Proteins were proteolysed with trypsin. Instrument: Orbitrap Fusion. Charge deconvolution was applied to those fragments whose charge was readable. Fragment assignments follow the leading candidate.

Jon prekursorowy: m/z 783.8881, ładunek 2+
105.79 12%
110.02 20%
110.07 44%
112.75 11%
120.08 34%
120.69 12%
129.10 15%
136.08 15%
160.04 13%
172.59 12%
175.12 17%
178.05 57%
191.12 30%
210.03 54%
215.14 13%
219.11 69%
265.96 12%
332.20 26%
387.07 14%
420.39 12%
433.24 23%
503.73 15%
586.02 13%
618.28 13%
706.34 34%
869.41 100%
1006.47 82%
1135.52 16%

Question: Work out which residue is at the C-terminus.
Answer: Arginine (R).

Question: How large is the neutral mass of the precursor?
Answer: It comes to 1565.762 Da, via (m/z − 1.00728) × 2.

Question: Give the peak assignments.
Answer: y1 +R (175.12) | y7 (706.34) | y8 +Y (869.41) | y9 +H (1006.47) | y9^2+ (503.73) | y11^2+ +TQ (618.28) | b2 +AF (219.11) | b3 +L (332.20) | b4 +T (433.24) | a2 (191.12) | internal LT (215.14) | immonium H (110.07) | immonium F (120.08) | immonium Y (136.08)

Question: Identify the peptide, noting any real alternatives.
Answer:
  AFLTQHYGGTTTNR - high, 99%

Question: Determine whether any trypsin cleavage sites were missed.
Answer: There are none.